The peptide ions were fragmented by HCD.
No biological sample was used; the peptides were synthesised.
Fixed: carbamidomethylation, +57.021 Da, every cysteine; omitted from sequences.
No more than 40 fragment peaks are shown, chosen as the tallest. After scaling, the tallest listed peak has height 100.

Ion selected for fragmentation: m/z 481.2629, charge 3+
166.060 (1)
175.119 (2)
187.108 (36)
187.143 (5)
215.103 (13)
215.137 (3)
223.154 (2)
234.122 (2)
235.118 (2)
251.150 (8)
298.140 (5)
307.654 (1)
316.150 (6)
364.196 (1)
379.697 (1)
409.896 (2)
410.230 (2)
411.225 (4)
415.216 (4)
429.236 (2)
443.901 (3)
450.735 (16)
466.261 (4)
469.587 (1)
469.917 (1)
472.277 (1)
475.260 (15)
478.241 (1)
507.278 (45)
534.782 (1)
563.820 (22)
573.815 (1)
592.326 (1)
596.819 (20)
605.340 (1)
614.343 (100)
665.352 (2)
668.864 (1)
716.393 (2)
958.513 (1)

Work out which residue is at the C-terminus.
R, arginine.

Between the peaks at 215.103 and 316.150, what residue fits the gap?
Peak-to-peak difference 101.047; matches threonine (T), residue mass 101.048.

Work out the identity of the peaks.
175.119 (y1), 187.108 (a2), 187.143 (internal TI-CO), 215.103 (b2), 215.137 (internal TI), 298.140 (b3-H2O), 316.150 (b3), 379.697 (y6++), 409.896 (y11+++), 410.230 (y11+++ isotope), 411.225 (b4-H2O), 415.216 (y7++), 429.236 (b4), 450.735 (y8++), 475.260 (parent-H2O+++), 507.278 (y9++), 563.820 (y10++), 605.340 (y11-H2O++), 614.343 (y11++)

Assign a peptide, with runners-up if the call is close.
- DVTILAATNRPDR, 99%